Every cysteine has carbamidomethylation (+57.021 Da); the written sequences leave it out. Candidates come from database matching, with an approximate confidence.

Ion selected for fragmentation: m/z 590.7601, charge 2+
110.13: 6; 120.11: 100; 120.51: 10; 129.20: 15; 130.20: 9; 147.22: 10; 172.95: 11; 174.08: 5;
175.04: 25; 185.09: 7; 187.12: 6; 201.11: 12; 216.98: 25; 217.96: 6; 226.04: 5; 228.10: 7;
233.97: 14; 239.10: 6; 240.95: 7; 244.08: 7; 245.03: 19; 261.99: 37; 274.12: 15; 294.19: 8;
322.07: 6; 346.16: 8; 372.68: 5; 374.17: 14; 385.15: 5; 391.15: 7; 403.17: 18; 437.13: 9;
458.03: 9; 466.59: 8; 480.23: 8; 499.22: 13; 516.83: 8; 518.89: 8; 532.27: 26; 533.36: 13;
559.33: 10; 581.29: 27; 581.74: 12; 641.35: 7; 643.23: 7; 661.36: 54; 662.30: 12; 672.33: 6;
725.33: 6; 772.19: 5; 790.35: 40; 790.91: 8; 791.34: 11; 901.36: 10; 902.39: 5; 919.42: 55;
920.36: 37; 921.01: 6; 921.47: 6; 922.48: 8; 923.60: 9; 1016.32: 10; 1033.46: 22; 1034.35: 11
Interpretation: FNEEEEEVR [99%]
Elemental formula: C49H73N13O21
Calculated monoisotopic mass: 1179.5044 Da
Precursor error: +1.1 ppm
Explained intensity: 50%
Order not fixed by the main ion series: none
Fragment annotation: y1 at 175.04, y2 at 274.12, y3 at 403.17, y4 at 532.27, y5 at 661.36, y6 at 790.35, y7 at 919.42, y8 at 1033.46, b2 at 261.99, b3 at 391.15, y3-18 at 385.15, y5-18 at 643.23, y6-18 at 772.19, y7-18 at 901.36, y8-17 at 1016.32, b2-18 at 244.08, b2-17 at 245.03, b3-17 at 374.17, a2 at 233.97, parent-18^2 at 581.74, y5 M+1 at 662.30, y7 M+1 at 920.36, y8 M+1 at 1034.35

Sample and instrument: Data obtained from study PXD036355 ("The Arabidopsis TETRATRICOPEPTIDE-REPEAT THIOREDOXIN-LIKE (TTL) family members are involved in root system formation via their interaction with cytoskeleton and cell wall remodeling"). The sample was obtained from Arabidopsis thaliana. The proteins underwent trypsin digestion. MS/MS acquired on Orbitrap Fusion. Fragment m/z values are accurate only to about 0.5.